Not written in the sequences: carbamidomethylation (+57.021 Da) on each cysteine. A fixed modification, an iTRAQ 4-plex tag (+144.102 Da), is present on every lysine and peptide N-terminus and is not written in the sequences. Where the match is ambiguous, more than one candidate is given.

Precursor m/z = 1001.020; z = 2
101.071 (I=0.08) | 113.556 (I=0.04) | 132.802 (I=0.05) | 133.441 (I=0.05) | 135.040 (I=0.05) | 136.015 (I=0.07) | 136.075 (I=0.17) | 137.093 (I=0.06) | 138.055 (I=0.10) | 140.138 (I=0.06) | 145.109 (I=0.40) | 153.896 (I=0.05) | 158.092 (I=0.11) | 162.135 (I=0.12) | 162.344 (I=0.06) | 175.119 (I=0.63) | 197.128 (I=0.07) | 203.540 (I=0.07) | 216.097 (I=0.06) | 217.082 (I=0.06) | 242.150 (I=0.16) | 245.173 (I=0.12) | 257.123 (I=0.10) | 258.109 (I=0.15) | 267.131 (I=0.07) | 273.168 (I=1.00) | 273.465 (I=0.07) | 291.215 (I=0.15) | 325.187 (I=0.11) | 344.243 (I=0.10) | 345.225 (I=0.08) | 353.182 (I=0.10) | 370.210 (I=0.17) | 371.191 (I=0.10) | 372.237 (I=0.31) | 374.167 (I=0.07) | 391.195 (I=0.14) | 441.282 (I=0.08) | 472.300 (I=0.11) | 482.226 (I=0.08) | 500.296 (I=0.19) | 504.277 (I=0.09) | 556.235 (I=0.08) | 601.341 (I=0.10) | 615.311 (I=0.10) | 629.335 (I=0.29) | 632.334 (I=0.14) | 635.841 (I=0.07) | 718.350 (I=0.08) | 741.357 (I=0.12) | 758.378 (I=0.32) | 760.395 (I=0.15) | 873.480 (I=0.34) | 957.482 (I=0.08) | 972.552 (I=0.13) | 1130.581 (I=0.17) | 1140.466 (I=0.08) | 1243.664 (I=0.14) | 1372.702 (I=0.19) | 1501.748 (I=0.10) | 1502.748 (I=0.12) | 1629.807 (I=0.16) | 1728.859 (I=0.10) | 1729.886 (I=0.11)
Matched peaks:
m/z 273.168: b(1)
m/z 175.119: y(1)
m/z 145.109: whole tag
m/z 873.480: y(7)
m/z 758.378: b(5)
m/z 372.237: b(2)
m/z 629.335: b(4)
m/z 1372.702: y(11)
m/z 500.296: b(3)
m/z 1130.581: y(9)
m/z 370.210: int(LQQ)
m/z 1629.807: y(13)
m/z 242.150: int(IQ)
m/z 258.109: int(QE)
m/z 760.395: y(6)
m/z 391.195: y(3)
m/z 632.334: y(5)
m/z 1243.664: y(10)
m/z 245.173: a(1)
m/z 741.357: b(5)-NH3
m/z 1502.748: y(12) 13C
m/z 158.092: y(1)-NH3
m/z 472.300: a(3)
m/z 615.311: y(5)-NH3
m/z 1501.748: y(12)
m/z 371.191: int(EIQ)
m/z 601.341: a(4)
m/z 257.123: int(QQ)
m/z 344.243: a(2)
m/z 353.182: int(EIQ-H2O)
m/z 504.277: y(4)
m/z 101.071: imm(Q)
m/z 374.167: y(3)-NH3
m/z 217.082: int(SE)
Top candidate: QVQEEIQELQQISER, 99%
Formula: C81[13C]3H141N24[15N]O31
Calculated monoisotopic mass: 2000.0296 Da
Share of listed intensity explained: 73%
From protein: EF-hand calcium-binding domain-containing protein 6 (Efcab6, Q6P1E8)
Protein positions: 962-976
Observed mass: 2000.025 Da

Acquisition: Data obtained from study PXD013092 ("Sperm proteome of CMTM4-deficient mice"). Material from Mus musculus was analysed. Recorded for this sample: material: sperm; itraq mix: Cmtm4 knockout and wild type. The protein sample was treated with trypsin for digestion. What were the spectra measured on? Q Exactive.